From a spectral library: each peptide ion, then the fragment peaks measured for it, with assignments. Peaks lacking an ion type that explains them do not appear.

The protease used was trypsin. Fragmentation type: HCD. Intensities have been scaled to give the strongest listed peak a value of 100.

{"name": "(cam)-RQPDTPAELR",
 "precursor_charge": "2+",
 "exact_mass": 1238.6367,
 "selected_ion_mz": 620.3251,
 "mz": [86.096, 101.071, 112.086, 158.092, 175.118, 189.086, 214.130, 217.081, 271.175, 288.202, 298.139, 314.193, 342.188, 554.266, 585.329, 637.301, 655.313, 686.381, 898.458, 952.448],
 "y": [24, 8, 15, 25, 78, 16, 11, 18, 14, 100, 9, 7, 12, 70, 8, 6, 13, 51, 27, 32],
 "ann": ["imm(L/I)", "imm(Q)", "imm(R-NH3)", "y1-NH3", "y1", "internal-DT-CO", "b1", "internal-DT", "y2-NH3", "y2", "internal-PAE", "a2", "b2", "b4", "y5", "b5-H2O", "b5", "y6", "y8", "b8"]}
Estimated probability: 85%

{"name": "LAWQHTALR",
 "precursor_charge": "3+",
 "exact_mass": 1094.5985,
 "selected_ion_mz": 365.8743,
 "mz": [84.045, 86.097, 101.071, 110.071, 157.133, 158.093, 159.091, 175.119, 185.129, 230.128, 258.123, 288.202, 290.171, 299.177, 315.144, 354.200, 354.695, 359.239, 447.731, 456.244, 460.287, 491.763, 579.333, 597.345, 707.393, 708.378, 725.403],
 "y": [4, 100, 8, 10, 15, 2, 15, 11, 5, 6, 6, 2, 3, 5, 2, 6, 5, 4, 6, 3, 10, 4, 2, 15, 1, 3, 10],
 "ann": ["imm(Q-NH3)", "imm(L/I)", "imm(Q)", "imm(H)", "a2", "y1-NH3", "imm(W)", "y1", "b2", "internal-AW-CO", "internal-AW", "y2", "y5-H2O^2", "y5^2", "internal-WQ", "y6-H2O^2", "y6-NH3^2", "y3", "y7-NH3^2", "y7^2", "y4", "y8^2", "y5-H2O", "y5", "y6-H2O", "y6-NH3", "y6"]}
Estimated probability: 99%